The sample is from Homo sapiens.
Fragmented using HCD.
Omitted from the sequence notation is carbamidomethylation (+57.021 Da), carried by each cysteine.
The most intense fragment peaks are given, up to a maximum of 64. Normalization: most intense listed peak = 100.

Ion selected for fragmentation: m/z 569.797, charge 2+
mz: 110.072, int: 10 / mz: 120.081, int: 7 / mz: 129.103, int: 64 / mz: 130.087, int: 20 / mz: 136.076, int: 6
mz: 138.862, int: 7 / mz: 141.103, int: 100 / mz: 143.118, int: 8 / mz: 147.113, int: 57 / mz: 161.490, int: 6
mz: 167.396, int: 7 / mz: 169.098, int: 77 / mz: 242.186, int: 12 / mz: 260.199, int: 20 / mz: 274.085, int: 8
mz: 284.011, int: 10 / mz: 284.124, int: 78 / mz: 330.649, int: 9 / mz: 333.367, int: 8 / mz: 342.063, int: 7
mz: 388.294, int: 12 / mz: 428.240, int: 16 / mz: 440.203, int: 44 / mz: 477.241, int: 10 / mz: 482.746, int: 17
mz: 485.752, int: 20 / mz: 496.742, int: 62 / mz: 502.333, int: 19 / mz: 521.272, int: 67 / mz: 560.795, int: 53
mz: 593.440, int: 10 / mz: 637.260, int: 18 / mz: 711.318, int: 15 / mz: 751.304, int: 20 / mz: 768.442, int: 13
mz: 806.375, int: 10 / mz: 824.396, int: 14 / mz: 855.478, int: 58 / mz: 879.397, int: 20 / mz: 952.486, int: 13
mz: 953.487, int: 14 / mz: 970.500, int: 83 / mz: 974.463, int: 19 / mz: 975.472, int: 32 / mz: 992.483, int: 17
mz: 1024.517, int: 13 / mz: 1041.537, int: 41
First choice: PADSEHNKLK (confidence 99%)
PTMs: none | Molecular formula: C48H79N15O17 | Calculated mass: 1137.5778 Da | Matched intensity: 85% | Neutral mass: 1137.579 Da | Residues whose order the peaks leave open: E5-H6
Peaks accounted for: immonium H at 110.072; y1-18 at 129.103; y1-17 at 130.087; a2 at 141.103; y1 at 147.113; b2 at 169.098; y2-18 at 242.186; y2 at 260.199; b3 at 284.124; y3 at 388.294; y7(2+) at 428.240; b8(2+) at 440.203; y8-17(2+) at 477.241; y8(2+) at 485.752; b9(2+) at 496.742; y4 at 502.333; y9(2+) at 521.272; precursor-18(2+) at 560.795; b6 at 637.260; b7 at 751.304; y6 at 768.442; y7 at 855.478; b8 at 879.397; y8-18 at 952.486; y8-18 13C at 953.487; y8 at 970.500; b9-18 at 974.463; b9 at 992.483; y9-17 at 1024.517; y9 at 1041.537